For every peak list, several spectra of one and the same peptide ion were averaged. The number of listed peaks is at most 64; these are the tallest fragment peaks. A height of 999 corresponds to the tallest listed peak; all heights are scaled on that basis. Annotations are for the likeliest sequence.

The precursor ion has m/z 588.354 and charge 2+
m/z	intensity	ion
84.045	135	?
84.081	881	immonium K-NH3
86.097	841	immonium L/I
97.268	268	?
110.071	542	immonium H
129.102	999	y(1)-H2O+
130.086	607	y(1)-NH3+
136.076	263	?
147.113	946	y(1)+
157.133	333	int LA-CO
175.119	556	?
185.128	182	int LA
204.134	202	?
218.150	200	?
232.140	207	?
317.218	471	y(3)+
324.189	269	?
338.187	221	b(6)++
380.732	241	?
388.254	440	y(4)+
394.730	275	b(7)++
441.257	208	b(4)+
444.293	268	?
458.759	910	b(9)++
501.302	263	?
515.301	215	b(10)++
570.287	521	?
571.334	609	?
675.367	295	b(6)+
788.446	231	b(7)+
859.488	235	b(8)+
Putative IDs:
- LGRNPHLAGIK (prob. 99%)
PTMs: none
Molecular formula: C52H90N18O13
Monoisotopic mass: 1174.6935 Da
Share of listed intensity explained: 69%
Bonds covered: 6 of 10
From protein: Aminodeoxychorismate lyase (pabC, P28305)

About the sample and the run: Organism of origin: Escherichia coli. The technique used to fragment the peptides was HCD.